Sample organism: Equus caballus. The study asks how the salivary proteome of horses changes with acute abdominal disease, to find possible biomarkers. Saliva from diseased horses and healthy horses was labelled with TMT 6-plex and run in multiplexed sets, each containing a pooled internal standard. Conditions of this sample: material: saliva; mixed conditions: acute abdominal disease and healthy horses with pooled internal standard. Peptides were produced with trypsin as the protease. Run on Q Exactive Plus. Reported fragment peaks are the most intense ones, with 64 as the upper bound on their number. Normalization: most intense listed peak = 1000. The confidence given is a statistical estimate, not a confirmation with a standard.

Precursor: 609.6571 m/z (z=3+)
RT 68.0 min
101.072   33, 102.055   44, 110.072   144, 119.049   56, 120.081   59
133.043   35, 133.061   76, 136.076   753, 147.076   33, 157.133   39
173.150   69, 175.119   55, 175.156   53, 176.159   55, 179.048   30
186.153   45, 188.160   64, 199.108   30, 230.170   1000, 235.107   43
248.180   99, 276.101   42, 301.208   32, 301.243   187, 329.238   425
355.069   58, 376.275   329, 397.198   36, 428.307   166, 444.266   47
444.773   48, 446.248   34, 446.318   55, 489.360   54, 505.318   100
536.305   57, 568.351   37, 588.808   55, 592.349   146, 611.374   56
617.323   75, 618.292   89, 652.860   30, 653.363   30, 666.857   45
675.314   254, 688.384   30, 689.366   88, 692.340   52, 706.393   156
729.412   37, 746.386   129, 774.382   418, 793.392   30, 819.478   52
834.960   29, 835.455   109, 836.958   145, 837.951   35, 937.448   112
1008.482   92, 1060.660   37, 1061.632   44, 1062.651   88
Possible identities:
  [+229.1629]-SEGDGVYALNSEK[+229.1629]	0.99
Modifications: a TMT 6/10/11-plex tag on the N-terminus and a TMT 6/10/11-plex tag on K13; Formula: C73[13C]8H129N17[15N]2O28; Theoretical neutral mass: 1825.9464 Da; Share of listed intensity explained: 55%; Cleavages seen: 10 of 12; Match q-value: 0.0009; Protein match: Haptoglobin (LOC100067869, F6XWM5); Location: 79-91
Assignments: immonium E (102.055); immonium Y (136.076); cleaved tag (230.170); y1 (376.275); b2 (446.248); y2 (505.318); y3 (592.349); b4 (618.292); b5 (675.314); y4-H2O (688.384); y4-NH3 (689.366); y4 (706.393); a6 (746.386); b6 (774.382); y5 (819.478); b7 (937.448); b8 (1008.482)